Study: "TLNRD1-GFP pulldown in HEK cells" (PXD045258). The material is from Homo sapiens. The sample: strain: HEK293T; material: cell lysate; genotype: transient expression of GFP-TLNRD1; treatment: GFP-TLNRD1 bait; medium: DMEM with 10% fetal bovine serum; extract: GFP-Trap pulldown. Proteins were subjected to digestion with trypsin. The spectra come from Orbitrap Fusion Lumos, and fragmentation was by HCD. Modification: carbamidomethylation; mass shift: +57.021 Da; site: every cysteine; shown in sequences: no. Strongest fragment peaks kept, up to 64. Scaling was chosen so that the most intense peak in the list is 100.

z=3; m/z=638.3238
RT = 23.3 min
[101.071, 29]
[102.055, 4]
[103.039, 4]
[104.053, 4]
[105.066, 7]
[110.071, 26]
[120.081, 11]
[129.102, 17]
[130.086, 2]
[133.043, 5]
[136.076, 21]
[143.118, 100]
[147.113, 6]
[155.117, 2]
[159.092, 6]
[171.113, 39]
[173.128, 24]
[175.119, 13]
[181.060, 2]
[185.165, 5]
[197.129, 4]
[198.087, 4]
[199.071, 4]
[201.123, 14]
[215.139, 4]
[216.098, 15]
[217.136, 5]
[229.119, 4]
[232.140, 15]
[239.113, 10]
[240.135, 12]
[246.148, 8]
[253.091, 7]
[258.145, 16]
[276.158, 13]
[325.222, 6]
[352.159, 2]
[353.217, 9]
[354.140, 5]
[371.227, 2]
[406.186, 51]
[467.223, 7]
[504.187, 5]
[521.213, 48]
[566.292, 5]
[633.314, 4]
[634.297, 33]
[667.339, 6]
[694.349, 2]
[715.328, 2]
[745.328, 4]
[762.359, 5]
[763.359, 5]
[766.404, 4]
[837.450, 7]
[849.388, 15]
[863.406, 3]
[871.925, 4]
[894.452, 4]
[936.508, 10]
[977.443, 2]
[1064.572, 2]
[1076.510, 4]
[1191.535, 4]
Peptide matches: unknown
Measured neutral mass: 1911.950 Da